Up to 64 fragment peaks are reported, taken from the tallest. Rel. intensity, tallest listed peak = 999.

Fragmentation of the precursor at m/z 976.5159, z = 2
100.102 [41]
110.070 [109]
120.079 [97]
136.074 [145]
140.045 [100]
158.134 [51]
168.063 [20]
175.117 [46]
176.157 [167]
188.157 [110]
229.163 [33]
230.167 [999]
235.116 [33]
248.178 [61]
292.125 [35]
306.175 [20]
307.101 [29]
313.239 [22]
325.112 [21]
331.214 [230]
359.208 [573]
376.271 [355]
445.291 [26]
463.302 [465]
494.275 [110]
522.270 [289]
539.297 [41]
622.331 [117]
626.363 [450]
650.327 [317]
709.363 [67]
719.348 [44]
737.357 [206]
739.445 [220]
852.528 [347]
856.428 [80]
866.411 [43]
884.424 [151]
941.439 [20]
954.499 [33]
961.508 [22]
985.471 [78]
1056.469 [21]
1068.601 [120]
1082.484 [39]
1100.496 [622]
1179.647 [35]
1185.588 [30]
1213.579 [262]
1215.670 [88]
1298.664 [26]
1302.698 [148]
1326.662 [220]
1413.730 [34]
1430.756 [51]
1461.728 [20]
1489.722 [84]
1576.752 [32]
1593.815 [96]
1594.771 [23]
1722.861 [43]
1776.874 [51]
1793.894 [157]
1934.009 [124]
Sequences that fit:
* (+229.16)-EYQSFTDLLYSK(+229.16) (very strong, 99%)
Modified residues: a TMT 6/10/11-plex tag on the N-terminus and a TMT 6/10/11-plex tag on K12
Formula: C85[13C]8H140N16[15N]2O27
Mass error: -8.8 ppm
Matched intensity: 84%
Protein match: WD repeat-containing protein 63 (NEMVEDRAFT_v1g221510, A7T2S2)
Protein positions: 241-252
Precursor neutral mass: 1951.017 Da
Stretches of unproven order: none
Peak identities:
  120.079 imm F
  136.074 imm Y
  230.167 intact tag
  292.125 internal YQ
  331.214 a1
  359.208 b1
  376.271 y1
  445.291 y2-18
  463.302 y2
  494.275 a2
  522.270 b2
  622.331 a3
  626.363 y3
  650.327 b3
  709.363 a4
  719.348 b4-18
  737.357 b4
  739.445 y4
  852.528 y5
  856.428 a5
  866.411 b5-18
  884.424 b5
  985.471 b6
  1068.601 y7
  1082.484 b7-18
  1100.496 b7
  1185.588 a8
  1213.579 b8
  1215.670 y8
  1298.664 a9
  1302.698 y9
  1326.662 b9
  1413.730 y10-17
  1430.756 y10
  1461.728 a10
  1489.722 b10
  1576.752 b11
  1593.815 y11

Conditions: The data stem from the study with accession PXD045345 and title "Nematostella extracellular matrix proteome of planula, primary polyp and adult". The origin of the sample is Nematostella vectensis. The sample: material: decellularized mesoglea (extracellular matrix). enzyme=trypsin. Data acquired on Q Exactive.